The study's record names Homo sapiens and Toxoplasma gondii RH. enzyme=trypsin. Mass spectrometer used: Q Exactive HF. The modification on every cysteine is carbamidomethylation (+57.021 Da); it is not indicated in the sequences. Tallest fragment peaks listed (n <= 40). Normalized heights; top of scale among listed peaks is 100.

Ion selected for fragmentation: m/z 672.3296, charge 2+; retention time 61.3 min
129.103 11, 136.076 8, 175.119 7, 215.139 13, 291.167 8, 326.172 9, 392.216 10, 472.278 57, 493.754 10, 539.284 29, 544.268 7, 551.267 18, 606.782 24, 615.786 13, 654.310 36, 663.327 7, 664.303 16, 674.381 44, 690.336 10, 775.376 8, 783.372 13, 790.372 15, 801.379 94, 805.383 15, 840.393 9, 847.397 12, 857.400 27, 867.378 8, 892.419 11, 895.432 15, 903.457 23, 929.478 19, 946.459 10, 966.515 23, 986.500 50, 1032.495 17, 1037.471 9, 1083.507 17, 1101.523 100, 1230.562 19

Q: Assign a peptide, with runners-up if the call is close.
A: LEDGKFDFTGSK
Match confidence: confident, 99%

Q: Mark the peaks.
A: y10 at 1101.523, y7 at 801.379, y9 at 986.500, y6 at 654.310, y5 at 539.284, y11-H2O 2+ at 606.782, y11 at 1230.562, y8 at 929.478, y10 2+ at 551.267, y10-H2O at 1083.507, b7 at 805.383, a2 at 215.139, y7-H2O at 783.372, y11 2+ at 615.786, y1-H2O at 129.103, y4 at 392.216, y9 2+ at 493.754, y3 at 291.167, precursor-H2O 2+ at 663.327

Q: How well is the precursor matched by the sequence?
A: Calculated m/z: 672.3275; error: +3.1 ppm.

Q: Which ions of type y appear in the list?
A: y3, y4, y5, y6, y7, y8, y9, y10 and y11.

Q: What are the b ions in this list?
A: b7.

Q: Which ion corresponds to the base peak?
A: You are looking at y10 at m/z 1101.523, which corresponds to the last 10 residues (DGKFDFTGSK), charge 1+.